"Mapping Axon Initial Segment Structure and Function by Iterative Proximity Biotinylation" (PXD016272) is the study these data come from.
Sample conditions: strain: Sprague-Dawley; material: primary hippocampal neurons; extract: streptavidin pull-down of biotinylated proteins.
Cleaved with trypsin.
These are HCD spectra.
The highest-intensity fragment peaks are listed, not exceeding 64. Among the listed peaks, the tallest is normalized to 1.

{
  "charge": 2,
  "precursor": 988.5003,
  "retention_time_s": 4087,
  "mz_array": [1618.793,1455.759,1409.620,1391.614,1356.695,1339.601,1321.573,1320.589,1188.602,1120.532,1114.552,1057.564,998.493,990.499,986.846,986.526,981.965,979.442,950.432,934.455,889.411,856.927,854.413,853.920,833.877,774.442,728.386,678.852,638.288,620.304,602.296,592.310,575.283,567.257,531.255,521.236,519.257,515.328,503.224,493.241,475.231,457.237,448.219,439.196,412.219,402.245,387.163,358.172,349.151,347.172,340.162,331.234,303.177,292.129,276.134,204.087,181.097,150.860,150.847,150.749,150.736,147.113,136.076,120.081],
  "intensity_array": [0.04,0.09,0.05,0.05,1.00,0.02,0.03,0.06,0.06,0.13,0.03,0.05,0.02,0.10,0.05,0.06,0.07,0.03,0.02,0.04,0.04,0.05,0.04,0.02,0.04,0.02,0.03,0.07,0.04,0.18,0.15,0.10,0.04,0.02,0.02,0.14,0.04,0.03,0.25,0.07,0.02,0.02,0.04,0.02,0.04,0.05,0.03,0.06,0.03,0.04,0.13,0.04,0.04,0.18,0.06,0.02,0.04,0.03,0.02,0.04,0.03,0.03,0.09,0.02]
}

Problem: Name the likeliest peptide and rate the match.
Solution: TAGGAYVPAMADENIIVQR
Probability correct: 99%
Other contenders: nothing close

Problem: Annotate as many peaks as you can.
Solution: imm(Y) (136.076), int(GAY) (292.129), y2 (303.177), b5-H2O (340.162), int(GGAY) (349.151), b5 (358.172), y3 (402.245), a6 (493.241), b6-H2O (503.224), y4 (515.328), b6 (521.236), a7 (592.310), b7-H2O (602.296), b7 (620.304), y12++ (678.852), y13++ (728.386), y8 (986.526), y9 (1057.564), y10 (1188.602), y12 (1356.695), y13 (1455.759)

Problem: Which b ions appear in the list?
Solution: b5, b6 and b7.

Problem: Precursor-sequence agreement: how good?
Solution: The computed m/z is 988.4989; the error is therefore +1.4 ppm.

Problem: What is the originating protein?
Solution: Methylcrotonoyl-CoA carboxylase beta chain, mitochondrial (Mccc2, Q5XIT9), residues 217 to 235 (shared; other genes: 1).

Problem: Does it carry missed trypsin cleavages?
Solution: Zero missed sites.